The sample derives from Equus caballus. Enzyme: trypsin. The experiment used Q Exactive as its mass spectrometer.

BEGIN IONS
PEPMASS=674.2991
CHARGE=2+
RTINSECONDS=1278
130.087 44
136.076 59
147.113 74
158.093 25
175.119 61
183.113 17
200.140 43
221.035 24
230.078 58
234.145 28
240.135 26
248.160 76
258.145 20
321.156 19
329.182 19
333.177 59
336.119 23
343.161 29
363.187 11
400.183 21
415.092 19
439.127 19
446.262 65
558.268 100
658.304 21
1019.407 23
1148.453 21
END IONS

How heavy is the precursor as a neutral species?
That works out to 1346.584 Da: (m/z − 1.00728) × 2.

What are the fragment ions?
147.113 -> y1+, 248.160 -> y2+, 363.187 -> y3+, 1019.407 -> y8+, 1148.453 -> y9+, 200.140 -> b2+, 329.182 -> b3+, 130.087 -> y1-NH3+, 183.113 -> b2-NH3+, 439.127 -> internal-C(cam)YD, 136.076 -> immonium Y

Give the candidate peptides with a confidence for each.
AKEGFEC(cam)YDTK
Estimated confidence: 99%

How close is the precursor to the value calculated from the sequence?
m/z (calc) = 674.2979; error = +1.8 ppm.

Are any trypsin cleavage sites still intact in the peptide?
The number of missed sites is 1: after K2.

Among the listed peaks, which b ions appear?
b2 and b3.